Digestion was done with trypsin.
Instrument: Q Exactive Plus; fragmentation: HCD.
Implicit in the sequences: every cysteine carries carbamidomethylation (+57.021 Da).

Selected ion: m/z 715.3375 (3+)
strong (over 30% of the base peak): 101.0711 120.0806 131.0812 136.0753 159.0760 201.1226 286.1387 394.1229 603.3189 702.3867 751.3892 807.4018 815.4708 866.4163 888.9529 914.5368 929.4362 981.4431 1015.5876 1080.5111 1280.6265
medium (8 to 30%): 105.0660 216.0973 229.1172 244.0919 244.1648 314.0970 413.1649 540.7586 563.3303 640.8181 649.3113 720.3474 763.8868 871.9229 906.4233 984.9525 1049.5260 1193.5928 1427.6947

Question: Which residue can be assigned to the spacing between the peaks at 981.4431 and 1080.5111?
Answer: A gap of 99.0680 fits valine (V), residue mass 99.0684.

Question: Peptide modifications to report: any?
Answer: None.

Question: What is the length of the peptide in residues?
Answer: 19 residues in total.

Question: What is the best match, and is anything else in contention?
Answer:
1. ASQDESVFSIVDDGMYRPK (prob. 0.99)

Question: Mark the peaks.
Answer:
244.1648 → y2
563.3303 → y4
751.3892 → y6
866.4163 → y7
981.4431 → y8
1080.5111 → y9
540.7586 → y9^2+
1193.5928 → y10
1280.6265 → y11
640.8181 → y11^2+
1427.6947 → y12
763.8868 → y13^2+
807.4018 → y14^2+
871.9229 → y15^2+
929.4362 → y16^2+
159.0760 → b2
984.9525 → y17-NH3^2+
131.0812 → a2
201.1226 → internal SI
216.0973 → internal SQ
244.0919 → internal QD
101.0711 → imm(Q)
120.0806 → imm(F)
136.0753 → imm(Y)
Likely co-fragmented peptide: YDDMWAGWCVK (2+), giving b3 394.1229, y5 649.3113, y6 720.3474, y7 906.4233